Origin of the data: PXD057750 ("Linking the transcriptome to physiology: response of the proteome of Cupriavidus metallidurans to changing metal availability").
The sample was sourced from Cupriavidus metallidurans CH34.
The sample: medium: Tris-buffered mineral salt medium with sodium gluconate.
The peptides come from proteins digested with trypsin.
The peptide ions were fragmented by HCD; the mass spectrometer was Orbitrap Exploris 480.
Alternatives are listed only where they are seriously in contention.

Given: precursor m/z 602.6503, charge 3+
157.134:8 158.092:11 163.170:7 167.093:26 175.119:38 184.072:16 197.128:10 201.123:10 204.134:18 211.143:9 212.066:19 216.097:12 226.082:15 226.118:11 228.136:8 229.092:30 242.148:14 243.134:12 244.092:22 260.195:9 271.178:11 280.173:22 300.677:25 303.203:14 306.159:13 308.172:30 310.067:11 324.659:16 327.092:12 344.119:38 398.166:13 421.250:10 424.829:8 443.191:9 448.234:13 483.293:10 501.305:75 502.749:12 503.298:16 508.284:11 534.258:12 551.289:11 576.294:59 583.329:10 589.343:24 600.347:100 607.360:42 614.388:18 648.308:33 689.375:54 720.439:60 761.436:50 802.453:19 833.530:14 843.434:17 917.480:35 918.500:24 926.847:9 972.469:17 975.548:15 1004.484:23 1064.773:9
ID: PAHVENLQDLIQC[Carbamidomethyl]LR, probability 0.99
Elemental formula: C77H128N24O24S | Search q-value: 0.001 | Source protein: Phosphomannomutase (cpsG, Q1LJT7) | Protein positions: 215-229 | Measured neutral mass: 1804.929 Da | Peptide ends: one end was not made by the enzyme | Order taken from the database: P1-H3, V4-E5, L7-Q8, C13-L14
Annotated peaks:
157.134 8 none
158.092 11 y1-NH3
163.170 7 none
167.093 26 none
175.119 38 y1
184.072 16 none
197.128 10 none
201.123 10 none
204.134 18 none
211.143 9 none
212.066 19 none
216.097 12 none
226.082 15 none
226.118 11 none
228.136 8 none
229.092 30 none
242.148 14 none
243.134 12 none
244.092 22 none
260.195 9 none
271.178 11 y2-NH3
280.173 22 none
300.677 25 none
303.203 14 none
306.159 13 b3
308.172 30 int(AHV)
310.067 11 none
324.659 16 b6^2
327.092 12 none
344.119 38 none
398.166 13 none
421.250 10 none
424.829 8 none
443.191 9 none
448.234 13 y3
483.293 10 none
501.305 75 none
502.749 12 b9^2
503.298 16 none
508.284 11 none
534.258 12 b5
551.289 11 none
576.294 59 y4
583.329 10 none
589.343 24 none
600.347 100 none
607.360 42 none
614.388 18 none
648.308 33 b6
689.375 54 y5
720.439 60 none
761.436 50 none
802.453 19 y6
833.530 14 none
843.434 17 none
917.480 35 y7
918.500 24 none
926.847 9 none
972.469 17 none
975.548 15 none
1004.484 23 b9
1064.773 9 none